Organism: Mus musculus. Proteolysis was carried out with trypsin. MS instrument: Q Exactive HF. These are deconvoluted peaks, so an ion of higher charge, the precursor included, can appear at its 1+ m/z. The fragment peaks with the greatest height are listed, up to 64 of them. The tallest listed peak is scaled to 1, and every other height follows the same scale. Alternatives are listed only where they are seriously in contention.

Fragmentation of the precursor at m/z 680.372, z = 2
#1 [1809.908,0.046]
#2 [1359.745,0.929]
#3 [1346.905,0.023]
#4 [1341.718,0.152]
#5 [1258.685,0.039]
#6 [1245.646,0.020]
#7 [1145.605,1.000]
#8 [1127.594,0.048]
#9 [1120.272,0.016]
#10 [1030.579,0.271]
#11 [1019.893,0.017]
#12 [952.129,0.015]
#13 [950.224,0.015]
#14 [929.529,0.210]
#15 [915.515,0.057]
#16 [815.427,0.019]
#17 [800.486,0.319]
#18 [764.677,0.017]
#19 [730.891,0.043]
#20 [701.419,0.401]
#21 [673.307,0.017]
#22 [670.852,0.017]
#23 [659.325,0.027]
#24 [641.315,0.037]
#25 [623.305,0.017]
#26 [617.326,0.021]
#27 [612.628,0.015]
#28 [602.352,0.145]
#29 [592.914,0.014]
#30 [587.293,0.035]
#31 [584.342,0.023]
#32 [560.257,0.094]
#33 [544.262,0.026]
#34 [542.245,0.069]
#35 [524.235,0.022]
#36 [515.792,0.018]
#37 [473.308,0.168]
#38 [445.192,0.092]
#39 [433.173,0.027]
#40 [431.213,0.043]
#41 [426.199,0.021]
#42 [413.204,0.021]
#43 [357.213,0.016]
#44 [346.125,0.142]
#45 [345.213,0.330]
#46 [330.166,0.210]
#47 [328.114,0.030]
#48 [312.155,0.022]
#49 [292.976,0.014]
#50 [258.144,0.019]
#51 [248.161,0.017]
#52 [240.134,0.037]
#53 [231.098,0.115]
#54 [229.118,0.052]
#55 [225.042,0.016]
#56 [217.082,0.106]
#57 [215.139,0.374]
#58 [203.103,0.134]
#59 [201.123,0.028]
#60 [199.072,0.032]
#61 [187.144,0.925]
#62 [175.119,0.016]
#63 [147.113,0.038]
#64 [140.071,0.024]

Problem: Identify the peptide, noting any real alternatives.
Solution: TLDTEVVEKPTK
Confidence in the match: high

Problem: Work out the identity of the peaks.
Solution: y1 at 147.113; a2 at 187.144; DT-H2O internal at 199.072; LD-CO internal at 201.123; TE-CO internal at 203.103; b2 at 215.139; DT internal at 217.082; LD internal at 229.118; TE internal at 231.098; EK-H2O internal at 240.134; y2 at 248.161; EK internal at 258.144; b3-H2O at 312.155; DTE-H2O internal at 328.114; b3 at 330.166; y3 at 345.213; DTE internal at 346.125; VEK internal at 357.213; b4-H2O at 413.204; b4 at 431.213; DTEV internal at 445.192; y4 at 473.308; y9++ at 515.792; b5-H2O at 542.245; b5 at 560.257; y5-H2O at 584.342; y5 at 602.352; b6-H2O at 641.315; b6 at 659.325; y6 at 701.419; y7 at 800.486; y8 at 929.529; y9 at 1030.579; y10-H2O at 1127.594; y10 at 1145.605; y11 at 1258.685; prec at 1359.745

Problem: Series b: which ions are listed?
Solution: b2, b3, b4, b5 and b6.

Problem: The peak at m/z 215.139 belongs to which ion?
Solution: m/z 215.139, ion b2, the first 2 residues (TL), charge 1+.